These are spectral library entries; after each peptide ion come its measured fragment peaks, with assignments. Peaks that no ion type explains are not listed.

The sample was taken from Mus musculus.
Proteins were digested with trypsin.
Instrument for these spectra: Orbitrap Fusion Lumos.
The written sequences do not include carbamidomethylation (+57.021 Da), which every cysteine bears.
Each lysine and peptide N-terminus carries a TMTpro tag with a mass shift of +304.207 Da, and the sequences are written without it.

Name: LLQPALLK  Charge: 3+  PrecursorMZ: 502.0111
BEGIN PEAKS
(101.072,18) immonium Q
(141.103,21) internal PA-CO
(169.098,19) internal PA
(226.120,7) internal QP
(242.151,6) internal LQ
(305.215,28) cleaved tag
(390.304,11) a1
(418.300,91) b1
(451.323,100) y1
(487.320,6) y6^2
(531.386,67) b2
(564.406,45) y2
(631.447,6) a3
(659.445,89) b3
(677.492,12) y3
(827.544,7) b5
END PEAKS
Assignment confidence: 98%

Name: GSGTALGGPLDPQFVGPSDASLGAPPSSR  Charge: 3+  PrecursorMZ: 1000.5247
BEGIN PEAKS
(101.072,15) immonium Q
(155.082,18) internal GP
(175.120,37) y1
(198.124,12) internal PQ-CO
(226.121,33) internal PQ
(326.172,45) internal PLD
(383.196,21) internal GPLD
(543.291,100) y5
(607.343,22) b4
(671.352,43) y7
(678.382,54) b5
(784.425,15) y8
(791.465,50) b6
(848.484,42) b7
(853.471,25) y9-H2O
(871.461,21) y9
(905.501,61) b8
(942.501,48) y10
(1115.647,19) b10
(1230.659,72) b11
(1241.625,25) y13
(1298.639,88) y14
(1397.713,22) y15
END PEAKS
Assignment confidence: 99%

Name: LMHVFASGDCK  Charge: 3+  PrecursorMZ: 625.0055
BEGIN PEAKS
(104.053,2) immonium M
(110.072,100) immonium H
(120.082,12) immonium F
(219.116,2) internal FA
(260.089,2) internal SGD
(305.216,9) cleaved tag
(306.181,2) y2^2
(343.705,44) b3^2
(390.307,5) a1
(393.239,6) b4^2
(418.301,20) b1
(451.322,23) y1
(521.350,5) a2
(549.342,76) b2
(611.353,10) y2
(658.406,8) a3
(686.404,23) b3
(726.380,3) y3
(783.406,5) y4
(785.471,3) b4
(870.436,5) y5
(941.465,4) y6
(1088.549,4) y7
END PEAKS
Assignment confidence: 99%